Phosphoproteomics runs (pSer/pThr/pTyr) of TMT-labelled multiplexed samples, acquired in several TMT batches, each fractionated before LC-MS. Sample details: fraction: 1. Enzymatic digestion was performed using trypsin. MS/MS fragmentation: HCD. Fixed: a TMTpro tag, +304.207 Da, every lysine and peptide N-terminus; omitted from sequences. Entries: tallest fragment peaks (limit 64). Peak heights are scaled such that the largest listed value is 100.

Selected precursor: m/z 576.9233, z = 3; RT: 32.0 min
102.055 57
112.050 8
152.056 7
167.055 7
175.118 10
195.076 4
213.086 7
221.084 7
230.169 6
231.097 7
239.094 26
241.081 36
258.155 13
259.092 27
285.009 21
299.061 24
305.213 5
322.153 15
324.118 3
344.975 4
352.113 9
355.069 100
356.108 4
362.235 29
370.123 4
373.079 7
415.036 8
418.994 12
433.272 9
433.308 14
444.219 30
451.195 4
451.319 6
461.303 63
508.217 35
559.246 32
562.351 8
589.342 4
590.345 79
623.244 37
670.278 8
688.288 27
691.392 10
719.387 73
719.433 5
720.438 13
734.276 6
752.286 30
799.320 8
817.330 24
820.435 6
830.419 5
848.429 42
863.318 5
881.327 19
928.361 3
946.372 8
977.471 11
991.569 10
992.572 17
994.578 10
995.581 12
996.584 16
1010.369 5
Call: GVEEEEEDGEM[Oxidation]R - confident
Molecular formula: C62[13C]7H110N16[15N]2O31S; Calculated monoisotopic mass: 1727.7481 Da; Backbone bonds with an ion: 11 of 11; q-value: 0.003; Neutral mass: 1727.748 Da; Order not shown by the fragments: none
Marked peaks: {"b3": 590.345, "b4": 719.387, "b2": 461.303, "imm(E)": 102.055, "b5": 848.429, "y5": 623.244, "EE-H2O internal": 241.081, "y4": 508.217, "y5-CH4SO": 559.246, "y4-CH4SO": 444.219, "y6": 752.286, "b1": 362.235, "y6-CH4SO": 688.288, "EE internal": 259.092, "y7-CH4SO": 817.330, "y7": 881.327, "y2": 322.153, "a2": 433.308, "y2-CH4SO": 258.155, "b6": 977.471, "y1": 175.118, "a4": 691.392, "y8-CH4SO": 946.372, "a3": 562.351, "EE-CO internal": 231.097, "y6-H2O": 734.276, "a5": 820.435, "cleaved tag": 305.213, "b5-H2O": 830.419, "y8": 1010.369, "y7-H2O": 863.318, "y3": 451.195}